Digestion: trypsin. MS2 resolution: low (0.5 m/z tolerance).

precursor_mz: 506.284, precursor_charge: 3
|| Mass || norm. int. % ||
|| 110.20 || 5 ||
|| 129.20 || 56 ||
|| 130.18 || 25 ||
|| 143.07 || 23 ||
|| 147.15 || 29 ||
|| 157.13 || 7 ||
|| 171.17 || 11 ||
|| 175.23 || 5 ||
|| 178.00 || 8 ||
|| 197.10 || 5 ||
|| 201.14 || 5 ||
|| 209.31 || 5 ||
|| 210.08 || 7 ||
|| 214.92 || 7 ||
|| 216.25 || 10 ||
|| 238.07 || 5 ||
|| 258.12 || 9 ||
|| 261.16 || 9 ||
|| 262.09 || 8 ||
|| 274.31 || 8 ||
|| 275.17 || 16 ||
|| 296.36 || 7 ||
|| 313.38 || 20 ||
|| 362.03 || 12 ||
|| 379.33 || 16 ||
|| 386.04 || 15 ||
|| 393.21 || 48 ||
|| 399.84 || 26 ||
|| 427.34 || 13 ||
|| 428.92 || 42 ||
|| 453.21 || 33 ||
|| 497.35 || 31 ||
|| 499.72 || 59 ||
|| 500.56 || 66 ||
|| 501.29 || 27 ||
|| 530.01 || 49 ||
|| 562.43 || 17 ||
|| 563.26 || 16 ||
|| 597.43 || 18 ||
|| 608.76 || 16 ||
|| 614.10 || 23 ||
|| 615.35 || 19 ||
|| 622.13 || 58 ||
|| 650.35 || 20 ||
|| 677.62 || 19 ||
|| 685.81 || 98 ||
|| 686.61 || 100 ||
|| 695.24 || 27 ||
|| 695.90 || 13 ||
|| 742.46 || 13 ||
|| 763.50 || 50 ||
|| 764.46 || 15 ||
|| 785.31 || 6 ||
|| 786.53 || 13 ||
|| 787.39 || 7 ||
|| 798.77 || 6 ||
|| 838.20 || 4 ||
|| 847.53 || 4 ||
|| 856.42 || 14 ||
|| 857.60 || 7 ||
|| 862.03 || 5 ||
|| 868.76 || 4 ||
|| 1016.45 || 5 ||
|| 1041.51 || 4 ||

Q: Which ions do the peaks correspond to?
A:
- 147.15: y1 +K
- 275.17: y2 +K
- 362.03: y3 +S
- 313.38: b2 +RR
- 157.13: b2 2+
- 399.84: b6 2+
- 530.01: b8 2+ +PY
- 386.04: b9 3+ +P
- 622.13: b10 2+ +S
- 685.81: b11 2+ +K
- 258.12: y2-NH3
- 393.21: b3-NH3
- 1041.51: b8-NH3
- 129.20: a1 or y1-H2O
- 500.56: p-H2O 3+

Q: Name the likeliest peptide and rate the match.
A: RRPQPYPYPSKK (99%)

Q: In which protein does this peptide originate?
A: Thioredoxin-related transmembrane protein 1 (TMX1, Q9H3N1), residues 212 to 223.